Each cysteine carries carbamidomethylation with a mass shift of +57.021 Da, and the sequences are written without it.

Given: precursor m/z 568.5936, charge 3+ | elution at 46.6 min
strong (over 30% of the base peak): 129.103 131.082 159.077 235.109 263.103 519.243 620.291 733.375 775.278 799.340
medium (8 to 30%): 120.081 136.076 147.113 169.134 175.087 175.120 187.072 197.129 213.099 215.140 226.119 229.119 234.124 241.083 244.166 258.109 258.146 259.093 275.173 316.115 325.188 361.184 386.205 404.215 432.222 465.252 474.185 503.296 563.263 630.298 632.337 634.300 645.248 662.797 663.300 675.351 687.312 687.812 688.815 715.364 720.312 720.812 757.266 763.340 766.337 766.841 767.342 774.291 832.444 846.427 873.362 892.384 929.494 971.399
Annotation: [(147.113, "y1"), (275.173, "y2"), (404.215, "y3"), (519.243, "y4"), (620.291, "y5"), (733.375, "y6"), (832.444, "y7"), (929.494, "y8"), (465.252, "y8++"), (159.077, "b2"), (474.185, "b5"), (775.278, "b8"), (971.399, "b10"), (129.103, "y1-H2O"), (258.146, "y2-NH3"), (386.205, "y3-H2O"), (715.364, "y6-H2O"), (757.266, "b8-H2O"), (131.082, "a2"), (258.109, "int. AGE"), (316.115, "int. GEE")]
Peptide matches:
  SAGEEEDGPVLTDEQK (99%)
Modifications: none; Calculated monoisotopic mass: 1702.7534 Da; Matched intensity: 44%; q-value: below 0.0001; Neutral mass: 1702.759 Da

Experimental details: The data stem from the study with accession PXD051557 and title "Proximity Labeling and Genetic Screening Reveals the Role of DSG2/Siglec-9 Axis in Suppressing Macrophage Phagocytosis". The biological material was derived from Homo sapiens. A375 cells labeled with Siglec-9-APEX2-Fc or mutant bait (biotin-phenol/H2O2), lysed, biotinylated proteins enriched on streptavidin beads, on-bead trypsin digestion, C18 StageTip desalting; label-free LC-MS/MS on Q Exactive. Cleavage enzyme: trypsin. Instrument: Q Exactive (fragmentation by HCD).